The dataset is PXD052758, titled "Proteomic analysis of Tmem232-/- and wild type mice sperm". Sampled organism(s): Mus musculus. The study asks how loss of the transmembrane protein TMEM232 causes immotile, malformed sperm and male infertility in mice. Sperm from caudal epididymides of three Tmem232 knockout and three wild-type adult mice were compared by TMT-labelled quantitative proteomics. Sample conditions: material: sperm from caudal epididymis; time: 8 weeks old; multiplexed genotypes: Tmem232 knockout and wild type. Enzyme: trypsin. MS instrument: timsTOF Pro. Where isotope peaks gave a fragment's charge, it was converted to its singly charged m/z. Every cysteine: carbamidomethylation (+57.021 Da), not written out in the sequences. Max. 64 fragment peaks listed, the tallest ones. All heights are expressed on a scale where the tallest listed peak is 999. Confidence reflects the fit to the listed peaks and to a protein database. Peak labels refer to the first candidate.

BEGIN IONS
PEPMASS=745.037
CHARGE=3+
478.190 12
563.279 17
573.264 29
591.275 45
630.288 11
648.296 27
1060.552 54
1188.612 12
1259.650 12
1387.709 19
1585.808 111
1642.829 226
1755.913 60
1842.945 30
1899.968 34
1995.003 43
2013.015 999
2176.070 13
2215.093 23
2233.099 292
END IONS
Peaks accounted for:
1060.552 y12+
1188.612 y14+
1259.650 y15+
1387.709 y17+
1585.808 y19+
1642.829 y20+
1755.913 y21+
1842.945 y22+
1899.968 y23+
2013.015 y24+
2176.070 y25+
478.190 b5+
591.275 b6+
648.296 b7+
1995.003 y24-H2O+
573.264 b6-H2O+
630.288 b7-H2O+
563.279 a6+
2233.099 precursor+
Ranking:
- GYP[Oxidation]GSIGPTGAAGAPGPHGSVGPAGK 40%